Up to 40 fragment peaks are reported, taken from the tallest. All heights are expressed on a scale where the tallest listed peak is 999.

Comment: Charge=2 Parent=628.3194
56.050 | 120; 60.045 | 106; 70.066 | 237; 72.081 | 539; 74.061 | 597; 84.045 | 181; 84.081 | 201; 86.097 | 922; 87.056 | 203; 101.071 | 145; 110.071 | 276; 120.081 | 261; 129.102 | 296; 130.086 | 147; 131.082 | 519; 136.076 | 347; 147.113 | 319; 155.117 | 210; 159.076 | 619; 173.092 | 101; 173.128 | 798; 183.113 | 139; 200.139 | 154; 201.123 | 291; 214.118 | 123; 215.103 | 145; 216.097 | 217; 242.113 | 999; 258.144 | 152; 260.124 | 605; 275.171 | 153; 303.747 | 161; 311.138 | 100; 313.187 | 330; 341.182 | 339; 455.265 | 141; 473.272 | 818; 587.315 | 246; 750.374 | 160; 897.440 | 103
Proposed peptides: {"SATVFYNPTQK": "firm"}
Intensity explained: 79%; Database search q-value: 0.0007; Neutral mass: 1254.624 Da; Cleavage: one end was not made by the enzyme; Order taken from the database: S1-A2, P8-T9
Peak identities: b3-H2O at 242.113; y4 at 473.272; internal TV-CO at 173.128; b2 at 159.076; b3 at 260.124; Imm-T at 74.061; Imm-V at 72.081; a2 at 131.082; Imm-Y at 136.076; b4-H2O at 341.182; y1 at 147.113; y1-H2O at 129.102; internal TV at 201.123; Imm-F at 120.081; y5 at 587.315; Imm-P at 70.066; Imm-N at 87.056; Imm-K-NH3 at 84.081; Imm-Q-NH3 at 84.045; y6 at 750.374; y2 at 275.171; y2-NH3 at 258.144; y1-NH3 at 130.086; Imm-Q at 101.071; y4-H2O at 455.265; internal TV-H2O at 183.113; a1 at 60.045; y7 at 897.440; internal AT at 173.092; internal FY at 311.138

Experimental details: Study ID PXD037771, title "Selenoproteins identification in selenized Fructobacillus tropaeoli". Species of origin: Fructobacillus tropaeoli. The enzyme used for digestion was trypsin. Precursors were fragmented using HCD; instrument: Q Exactive HF.